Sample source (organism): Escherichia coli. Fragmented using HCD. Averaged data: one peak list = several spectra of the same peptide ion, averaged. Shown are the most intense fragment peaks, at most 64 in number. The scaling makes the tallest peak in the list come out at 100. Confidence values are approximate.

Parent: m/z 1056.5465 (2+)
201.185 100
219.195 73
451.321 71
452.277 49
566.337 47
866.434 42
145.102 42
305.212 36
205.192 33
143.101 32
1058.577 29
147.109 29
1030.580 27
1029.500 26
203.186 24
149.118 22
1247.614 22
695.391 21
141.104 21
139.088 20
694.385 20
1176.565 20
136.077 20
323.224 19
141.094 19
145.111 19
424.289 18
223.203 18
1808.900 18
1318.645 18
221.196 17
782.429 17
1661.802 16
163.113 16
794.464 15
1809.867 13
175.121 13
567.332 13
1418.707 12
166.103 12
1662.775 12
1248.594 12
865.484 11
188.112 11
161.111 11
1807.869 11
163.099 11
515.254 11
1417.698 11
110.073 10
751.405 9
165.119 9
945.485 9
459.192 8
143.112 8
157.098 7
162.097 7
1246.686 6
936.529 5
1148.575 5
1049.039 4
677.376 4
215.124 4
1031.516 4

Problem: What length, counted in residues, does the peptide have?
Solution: Peptide length = 13 residues.

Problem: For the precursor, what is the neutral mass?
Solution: The value is 2111.078 Da, the product of (m/z − 1.00728) and 2.

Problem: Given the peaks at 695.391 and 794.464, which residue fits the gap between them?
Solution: They sit 99.073 apart, and that matches valine (V) (residue mass 99.068).

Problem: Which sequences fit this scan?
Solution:
  [iTRAQ8plex]-FNQGDYFAAVEDK[iTRAQ8plex]: secure, 99%

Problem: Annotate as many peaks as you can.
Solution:
- y_1, 451.321
- y_3, 695.391
- y_4, 794.464
- y_5, 865.484
- y_6, 936.529
- y_8, 1246.686
- y_10, 1418.707
- b_1, 452.277
- b_2, 566.337
- b_3, 694.385
- b_4, 751.405
- b_5, 866.434
- b_6, 1029.500
- b_7, 1176.565
- b_8, 1247.614
- b_9, 1318.645
- b_10, 1417.698
- b_12, 1661.802
- b_3-NH3, 677.376
- a_1, 424.289
- a_7, 1148.575
- imm(Y), 136.077
- whole tag, 305.212
- b_2 M+1, 567.332

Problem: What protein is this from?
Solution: Glycogen phosphorylase (glgP, P0AC86), residues 247 to 259.